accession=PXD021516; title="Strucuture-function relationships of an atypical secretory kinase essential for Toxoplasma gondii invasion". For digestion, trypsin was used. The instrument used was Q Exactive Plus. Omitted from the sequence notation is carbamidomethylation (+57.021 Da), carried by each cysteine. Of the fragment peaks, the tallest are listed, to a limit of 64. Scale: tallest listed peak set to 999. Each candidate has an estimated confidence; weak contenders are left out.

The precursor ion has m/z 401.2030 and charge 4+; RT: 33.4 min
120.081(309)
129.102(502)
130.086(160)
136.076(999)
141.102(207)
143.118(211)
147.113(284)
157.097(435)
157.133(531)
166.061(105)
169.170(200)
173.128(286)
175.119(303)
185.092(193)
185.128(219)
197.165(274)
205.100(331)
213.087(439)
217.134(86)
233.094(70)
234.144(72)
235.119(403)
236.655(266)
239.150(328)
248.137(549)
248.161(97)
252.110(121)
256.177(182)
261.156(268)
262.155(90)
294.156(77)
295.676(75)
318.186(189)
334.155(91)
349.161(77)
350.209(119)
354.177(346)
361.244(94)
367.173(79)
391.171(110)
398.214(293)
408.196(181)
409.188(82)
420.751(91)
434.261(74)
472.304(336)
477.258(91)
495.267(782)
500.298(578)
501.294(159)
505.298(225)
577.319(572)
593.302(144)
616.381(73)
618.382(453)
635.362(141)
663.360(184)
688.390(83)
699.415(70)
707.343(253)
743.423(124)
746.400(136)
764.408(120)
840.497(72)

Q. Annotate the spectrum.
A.
- y1 +K, 147.113
- y2 +N, 261.156
- y3 +H, 398.214
- y4 +P, 495.267
- y4^2, 248.137
- y6 +PD, 707.343
- y6^2, 354.177
- b2 +VR, 256.177
- b4 +PF, 500.298
- b5 +Y, 663.360
- b6 +T, 764.408
- y1-18, 129.102
- y1-17, 130.086
- y4-18, 477.258
- b2-17, 239.150
- b2-17^2, 120.081
- b6-18, 746.400
- a4, 472.304
- a5, 635.362
- int(PHN), 349.161
- Imm-Y, 136.076

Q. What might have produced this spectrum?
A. VRPFYTMPDPHNK
Reliability: confident